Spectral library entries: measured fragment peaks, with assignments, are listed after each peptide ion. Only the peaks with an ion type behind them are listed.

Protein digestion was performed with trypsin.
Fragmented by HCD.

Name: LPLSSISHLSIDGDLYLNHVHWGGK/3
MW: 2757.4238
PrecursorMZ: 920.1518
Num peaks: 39
201.124 13 LS internal
204.135 14 y_2
211.144 67 b_2
225.099 24 SH internal
261.156 46 y_3
298.177 27 PLS internal
324.146 14 HW internal
338.184 13 ISH internal
410.716 14 y_7^2+
447.236 99 y_4
480.281 22 b_5-H2O
524.276 16 y_9^2+
584.294 100 y_5
605.808 17 y_10^2+
662.343 38 y_11^2+
683.362 31 y_6
718.375 58 b_14^2+
820.424 47 y_7
835.469 28 b_8
882.457 54 y_24^3+
917.440 15 y_8-NH3
934.467 67 y_8
948.550 19 b_9
1031.014 19 y_18^2+
1035.582 19 b_10
1038.543 20 b_19^2+
1047.549 48 y_9
1074.540 39 y_19^2+
1209.584 18 y_22-NH3^2+
1210.607 39 y_10
1218.114 25 y_22^2+
1218.622 41 y_22^2+ iso1
1274.654 26 y_23^2+
1323.682 32 y_11
1435.759 35 b_14
1495.724 30 y_13
1548.817 18 b_15
1610.771 16 y_14
1810.885 27 y_16
Estimated probability: 99%

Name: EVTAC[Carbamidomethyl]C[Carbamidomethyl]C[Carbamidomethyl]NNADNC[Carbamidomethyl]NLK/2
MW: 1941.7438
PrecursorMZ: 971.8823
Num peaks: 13
147.113 26 y_1
201.124 100 a_2
211.108 26 b_2-H2O
229.120 37 b_2
260.197 22 y_2
312.157 71 b_3-H2O
383.194 50 b_4-H2O
648.309 72 y_5
763.342 37 y_6
834.382 49 y_7
948.430 35 y_8
1382.540 58 y_11
1542.544 61 y_12
Estimated probability: 99%